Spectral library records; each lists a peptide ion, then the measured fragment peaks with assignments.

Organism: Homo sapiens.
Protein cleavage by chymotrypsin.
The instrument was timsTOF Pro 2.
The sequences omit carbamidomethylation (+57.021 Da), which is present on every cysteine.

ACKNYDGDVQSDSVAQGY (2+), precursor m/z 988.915
349.180  112;
350.168  111;
351.159  111;
367.192  376;
392.224  129;
406.111  117;
420.218  188;
421.203  118;
438.230  654;
474.255  142;
491.291  122;
520.266  128;
573.768  145;
623.637  149;
624.309  121 = y6;
637.291  192 = b5;
641.160  139;
667.140  114;
689.259  140;
711.801  110 = b13-H2O++;
721.370  110;
752.320  490 = b6;
756.446  150;
771.349  132;
781.174  110;
789.280  110;
794.412  225;
795.437  209;
796.192  110;
800.468  126;
805.847  197 = b15++;
826.359  326 = y8;
832.359  221;
836.345  110;
840.159  117;
841.616  128;
852.411  128;
855.878  167;
861.378  121 = b16-NH3++;
861.863  112;
862.357  132;
869.876  659 = b16++;
870.372  999 = b16++ 13C;
885.349  111;
894.858  133;
898.386  274 = b17++;
922.394  110;
923.420  110;
924.355  118 = b8;
924.747  122;
925.399  126;
929.387  118;
935.311  124;
947.224  136;
954.418  334 = y9;
973.901  153;
980.406  428 = precursor-NH3++;
981.900  303;
990.970  157;
1016.515  170;
1023.422  389 = b9;
1053.474  124 = y10;
1225.917  112;
1227.508  147
Confidence: confident, 99%

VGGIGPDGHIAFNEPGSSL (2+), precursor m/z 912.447
289.172  45;
299.239  81;
325.181  46;
442.261  68;
448.622  45;
451.763  39;
460.267  999;
460.290  41;
479.270  42;
528.611  39;
589.307  102 = y6;
683.341  42;
683.356  54;
703.338  38 = y7;
704.342  65;
729.790  39;
731.376  55 = b15++;
733.366  44;
740.361  40 = y15-H2O++;
752.886  38;
767.855  45;
790.408  60 = b9;
794.386  54 = b17-H2O++;
795.384  65;
795.905  65;
797.431  62;
803.394  188 = b17++;
803.922  47;
806.413  38;
820.388  44;
824.409  64;
829.404  37;
834.412  49 = y17++;
837.898  58 = b18-H2O++;
838.411  113 = b18-NH3++;
846.905  52 = b18++;
847.408  75 = b18++ 13C;
850.405  37 = y8;
856.046  44;
864.438  46;
868.884  40;
875.480  44 = a10;
894.940  148;
902.964  50;
903.436  47 = precursor-H2O++;
903.466  105 = b10;
903.943  150 = precursor-NH3++;
905.442  65;
910.756  47;
914.177  38;
914.451  47;
918.250  40;
962.559  38;
974.495  60 = b11;
986.506  93;
1038.459  44;
1039.448  47;
1086.651  57;
1121.568  69 = b12;
1185.511  41;
1235.589  76 = b13;
1293.523  39;
1364.613  93 = b14;
1365.621  97 = b14 13C
Confidence: confident, 99%

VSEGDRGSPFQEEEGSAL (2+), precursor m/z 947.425
298.169  195;
347.218  145;
347.227  163;
476.245  259 = y5;
476.261  221;
488.215  174 = b5;
492.624  198;
538.073  167;
559.746  145;
565.233  158;
605.306  127 = y6;
606.293  163;
611.975  158;
623.805  128;
644.317  133 = b6;
645.744  149;
650.196  139;
659.302  279;
662.127  168;
685.129  146;
687.219  130;
689.723  146;
690.619  131;
717.313  146;
722.237  207;
734.342  332 = y7;
735.333  182;
740.305  142;
752.195  127;
755.200  192;
761.340  142 = y14++;
774.341  179 = b14++;
774.838  191 = b14++ 13C;
788.366  999 = b8;
790.678  167;
793.847  221 = b15-H2O++;
797.826  204;
800.209  148;
803.854  137;
810.661  133;
817.880  173;
826.272  143;
832.750  236;
837.360  176 = b16-H2O++;
846.375  811 = b16++;
853.457  156;
862.379  329 = y8;
863.875  185;
872.874  681 = b17-H2O++;
872.928  177;
873.375  843 = b17-NH3++;
874.361  148;
879.420  152;
881.881  716 = b17++;
882.438  173;
882.968  142;
917.634  182;
938.419  769 = precursor-H2O++;
940.159  139;
943.241  142;
1019.931  255;
1032.466  206 = b10;
1078.872  134;
1106.481  183 = y10
Confidence: confident, 99%